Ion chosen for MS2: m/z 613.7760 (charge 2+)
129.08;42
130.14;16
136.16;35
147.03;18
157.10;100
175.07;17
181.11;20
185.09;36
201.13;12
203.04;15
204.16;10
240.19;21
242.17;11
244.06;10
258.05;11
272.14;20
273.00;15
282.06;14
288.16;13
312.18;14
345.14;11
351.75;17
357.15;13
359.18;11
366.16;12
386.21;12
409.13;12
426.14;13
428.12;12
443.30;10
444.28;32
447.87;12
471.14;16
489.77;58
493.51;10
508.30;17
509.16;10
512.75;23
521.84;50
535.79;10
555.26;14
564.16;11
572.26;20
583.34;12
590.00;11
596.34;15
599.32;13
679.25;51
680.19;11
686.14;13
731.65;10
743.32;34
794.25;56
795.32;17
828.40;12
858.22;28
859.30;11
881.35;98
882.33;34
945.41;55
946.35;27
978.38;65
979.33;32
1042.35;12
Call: AIPSDGNYSM(+15.99)R (0.99)
Modifications: oxidation on M10
Precursor mass error: -1.9 ppm
Bond coverage: 7 of 10
From protein: Aromatic-L-amino-acid decarboxylase (Ddc, P14173)
Residues: 208-218
Protein's organism: Rattus norvegicus
Observed mass: 1225.537 Da
Residues the ladder does not order: A1-I2, G6-N7, S9-M10
Peak assignments:
129.08;42 unassigned
130.14;16 unassigned
136.16;35 immonium Y
147.03;18 unassigned
157.10;100 a2
175.07;17 y1
181.11;20 unassigned
185.09;36 b2
201.13;12 unassigned
203.04;15 unassigned
204.16;10 unassigned
240.19;21 unassigned
242.17;11 unassigned
244.06;10 unassigned
258.05;11 unassigned
272.14;20 unassigned
273.00;15 unassigned
282.06;14 b3
288.16;13 unassigned
312.18;14 unassigned
345.14;11 unassigned
351.75;17 unassigned
357.15;13 unassigned
359.18;11 unassigned
366.16;12 unassigned
386.21;12 unassigned
409.13;12 y3
426.14;13 unassigned
428.12;12 unassigned
443.30;10 unassigned
444.28;32 unassigned
447.87;12 unassigned
471.14;16 unassigned
489.77;58 unassigned
493.51;10 unassigned
508.30;17 unassigned
509.16;10 unassigned
512.75;23 unassigned
521.84;50 y9++
535.79;10 unassigned
555.26;14 y4-NH3
564.16;11 unassigned
572.26;20 y4
583.34;12 unassigned
590.00;11 unassigned
596.34;15 unassigned
599.32;13 unassigned
679.25;51 unassigned
680.19;11 unassigned
686.14;13 unassigned
731.65;10 unassigned
743.32;34 y6
794.25;56 unassigned
795.32;17 unassigned
828.40;12 unassigned
858.22;28 y7
859.30;11 y7 iso1
881.35;98 unassigned
882.33;34 unassigned
945.41;55 y8
946.35;27 y8 iso1
978.38;65 unassigned
979.33;32 unassigned
1042.35;12 y9

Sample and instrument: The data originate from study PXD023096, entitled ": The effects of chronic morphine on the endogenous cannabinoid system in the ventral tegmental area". The sample was sourced from Rattus norvegicus. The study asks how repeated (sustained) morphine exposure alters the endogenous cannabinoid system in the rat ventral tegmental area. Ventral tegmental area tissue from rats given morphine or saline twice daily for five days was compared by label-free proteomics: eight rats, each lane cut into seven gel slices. Experimental condition: strain: Sprague Dawley; material: ventral tegmental area tissue; extract: RIPA lysate, SDS-PAGE in-gel trypsin digest. The instrument used was Orbitrap Fusion Lumos. MS2 resolution: low (0.5 m/z tolerance).